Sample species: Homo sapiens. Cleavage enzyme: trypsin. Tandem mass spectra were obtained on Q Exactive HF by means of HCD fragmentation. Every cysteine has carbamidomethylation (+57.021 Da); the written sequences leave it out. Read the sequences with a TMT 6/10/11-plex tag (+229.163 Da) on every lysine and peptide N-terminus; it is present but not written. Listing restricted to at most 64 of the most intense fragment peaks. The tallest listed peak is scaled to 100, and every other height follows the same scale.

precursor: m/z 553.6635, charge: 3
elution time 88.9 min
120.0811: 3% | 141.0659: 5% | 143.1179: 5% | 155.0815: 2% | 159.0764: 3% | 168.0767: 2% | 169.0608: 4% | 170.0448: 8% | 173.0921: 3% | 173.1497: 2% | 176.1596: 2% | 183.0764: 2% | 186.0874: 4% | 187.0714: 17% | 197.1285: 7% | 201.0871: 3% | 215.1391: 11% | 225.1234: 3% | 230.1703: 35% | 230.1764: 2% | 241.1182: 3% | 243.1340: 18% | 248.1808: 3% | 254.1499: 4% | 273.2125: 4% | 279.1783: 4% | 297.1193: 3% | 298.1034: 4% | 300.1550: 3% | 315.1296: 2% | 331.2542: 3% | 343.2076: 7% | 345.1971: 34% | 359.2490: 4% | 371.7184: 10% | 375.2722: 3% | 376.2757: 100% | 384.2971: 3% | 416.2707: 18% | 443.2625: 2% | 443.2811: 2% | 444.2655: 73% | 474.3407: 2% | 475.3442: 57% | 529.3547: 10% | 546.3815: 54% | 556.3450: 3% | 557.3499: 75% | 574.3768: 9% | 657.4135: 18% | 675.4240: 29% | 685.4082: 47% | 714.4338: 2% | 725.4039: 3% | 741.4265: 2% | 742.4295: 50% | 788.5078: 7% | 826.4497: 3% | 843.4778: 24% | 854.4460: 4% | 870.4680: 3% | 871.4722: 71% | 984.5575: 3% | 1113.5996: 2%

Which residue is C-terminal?
Lysine (K).

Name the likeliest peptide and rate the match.
DVLQGELEAVK
ID confidence: very high, 99%

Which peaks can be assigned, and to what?
| m/z | ion |
|---|---|
| 159.0764 | int(GE-CO) |
| 169.0608 | int(GE-H2O) |
| 173.0921 | int(EA-CO) |
| 183.0764 | int(EA-H2O) |
| 186.0874 | int(QG) |
| 187.0714 | int(GE) |
| 201.0871 | int(EA) |
| 215.1391 | int(EL-CO) |
| 225.1234 | int(EL-H2O) |
| 230.1703 | tag ion |
| 243.1340 | int(EL) |
| 297.1193 | int(QGE-H2O) |
| 300.1550 | int(GEL) |
| 315.1296 | int(QGE) |
| 345.1971 | b1 |
| 359.2490 | y1-NH3 |
| 376.2757 | y1 |
| 416.2707 | a2 |
| 444.2655 | b2 |
| 475.3442 | y2 |
| 529.3547 | a3 |
| 546.3815 | y3 |
| 557.3499 | b3 |
| 657.4135 | y4-H2O |
| 675.4240 | y4 |
| 685.4082 | b4 |
| 714.4338 | a5 |
| 725.4039 | b5-NH3 |
| 742.4295 | b5 |
| 788.5078 | y5 |
| 843.4778 | a6 |
| 854.4460 | b6-NH3 |
| 871.4722 | b6 |
| 984.5575 | b7 |
| 1113.5996 | b8 |

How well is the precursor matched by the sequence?
Computed m/z 553.6625, giving +1.8 ppm error.